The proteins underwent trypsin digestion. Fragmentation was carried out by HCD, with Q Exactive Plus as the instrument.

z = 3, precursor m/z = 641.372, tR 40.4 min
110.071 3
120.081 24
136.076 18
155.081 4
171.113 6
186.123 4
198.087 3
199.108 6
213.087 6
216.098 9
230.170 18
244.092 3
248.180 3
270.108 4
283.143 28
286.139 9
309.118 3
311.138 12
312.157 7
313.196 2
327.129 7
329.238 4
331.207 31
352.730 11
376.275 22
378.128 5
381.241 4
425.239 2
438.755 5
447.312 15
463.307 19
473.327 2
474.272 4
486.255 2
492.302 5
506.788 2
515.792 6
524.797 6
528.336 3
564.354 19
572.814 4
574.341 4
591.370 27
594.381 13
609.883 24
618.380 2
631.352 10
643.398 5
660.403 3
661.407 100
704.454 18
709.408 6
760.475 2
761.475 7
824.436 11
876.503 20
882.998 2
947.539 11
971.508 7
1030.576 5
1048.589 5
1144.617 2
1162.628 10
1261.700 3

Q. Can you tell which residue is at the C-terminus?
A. Lysine (K)

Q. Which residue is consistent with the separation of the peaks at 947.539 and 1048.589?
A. The residue mass of threonine (T) is 101.048, which matches the gap of 101.050.

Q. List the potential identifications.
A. (tmt)-VYVLGDATNVPTSK(tmt) [99%]

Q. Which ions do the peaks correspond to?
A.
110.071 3 ?
120.081 24 ?
136.076 18 immonium Y
155.081 4 ?
171.113 6 int(LG)
186.123 4 ?
198.087 3 int(TN-18)
199.108 6 int(PT)
213.087 6 ?
216.098 9 int(TN)
230.170 18 whole tag
244.092 3 int(GDA)
248.180 3 ?
270.108 4 ?
283.143 28 ?
286.139 9 int(LGD)
309.118 3 ?
311.138 12 ?
312.157 7 ?
313.196 2 ?
327.129 7 ?
329.238 4 b1
331.207 31 y4(2+)
352.730 11 ?
376.275 22 y1
378.128 5 ?
381.241 4 ?
425.239 2 ?
438.755 5 ?
447.312 15 ?
463.307 19 y2
473.327 2 ?
474.272 4 ?
486.255 2 ?
492.302 5 b2
506.788 2 ?
515.792 6 ?
524.797 6 ?
528.336 3 ?
564.354 19 y3
572.814 4 ?
574.341 4 ?
591.370 27 b3
594.381 13 ?
609.883 24 ?
618.380 2 ?
631.352 10 ?
643.398 5 y4-18
660.403 3 ?
661.407 100 y4
704.454 18 b4
709.408 6 ?
760.475 2 y5
761.475 7 b5
824.436 11 ?
876.503 20 b6
882.998 2 ?
947.539 11 b7
971.508 7 ?
1030.576 5 b8-18
1048.589 5 b8
1144.617 2 b9-18
1162.628 10 b9
1261.700 3 b10

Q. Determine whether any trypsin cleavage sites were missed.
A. It has none.